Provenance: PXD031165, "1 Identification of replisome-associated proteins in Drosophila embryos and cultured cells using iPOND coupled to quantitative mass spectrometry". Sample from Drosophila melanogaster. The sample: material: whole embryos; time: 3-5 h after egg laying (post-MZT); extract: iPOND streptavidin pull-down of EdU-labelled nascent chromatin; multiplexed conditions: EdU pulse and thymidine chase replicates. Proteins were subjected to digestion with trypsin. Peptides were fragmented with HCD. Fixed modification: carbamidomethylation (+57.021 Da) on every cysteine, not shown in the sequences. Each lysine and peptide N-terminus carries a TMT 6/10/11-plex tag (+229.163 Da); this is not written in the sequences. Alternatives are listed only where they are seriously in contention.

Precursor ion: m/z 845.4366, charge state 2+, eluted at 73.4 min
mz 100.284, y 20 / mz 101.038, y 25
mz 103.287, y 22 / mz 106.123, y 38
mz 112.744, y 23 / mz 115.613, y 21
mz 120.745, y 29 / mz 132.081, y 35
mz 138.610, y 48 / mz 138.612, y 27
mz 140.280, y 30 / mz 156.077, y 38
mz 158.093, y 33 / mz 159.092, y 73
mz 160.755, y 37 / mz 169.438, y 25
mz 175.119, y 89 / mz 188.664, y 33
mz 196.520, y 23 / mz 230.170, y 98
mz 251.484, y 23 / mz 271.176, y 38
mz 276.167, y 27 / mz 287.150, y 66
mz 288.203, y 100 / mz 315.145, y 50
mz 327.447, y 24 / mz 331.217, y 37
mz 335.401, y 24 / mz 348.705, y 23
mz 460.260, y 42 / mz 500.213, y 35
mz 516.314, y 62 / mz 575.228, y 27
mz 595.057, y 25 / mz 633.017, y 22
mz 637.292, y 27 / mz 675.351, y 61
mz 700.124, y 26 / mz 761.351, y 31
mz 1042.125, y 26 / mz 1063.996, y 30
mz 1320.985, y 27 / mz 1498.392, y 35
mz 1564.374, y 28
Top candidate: TETNPTWDVEIR (prob. 0.99)
Chemical formula: C71[13C]4H117N18[15N]O25 | Theoretical neutral mass: 1688.8573 Da | Error: +0.8 ppm | Explained intensity: 40% | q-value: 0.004 | Organism: Drosophila melanogaster | Precursor neutral mass: 1688.859 Da | Stretches of unproven order: T3-N4, P5-D8, V9-E10
Explained peaks: {"288.203": "y2+", "230.170": "whole tag", "175.119": "y1+", "159.092": "W immonium", "516.314": "y4+", "675.351": "b4+", "460.260": "b2+", "271.176": "y2-NH3+", "331.217": "b1+", "500.213": "int(PTWD)", "158.093": "y1-NH3+"}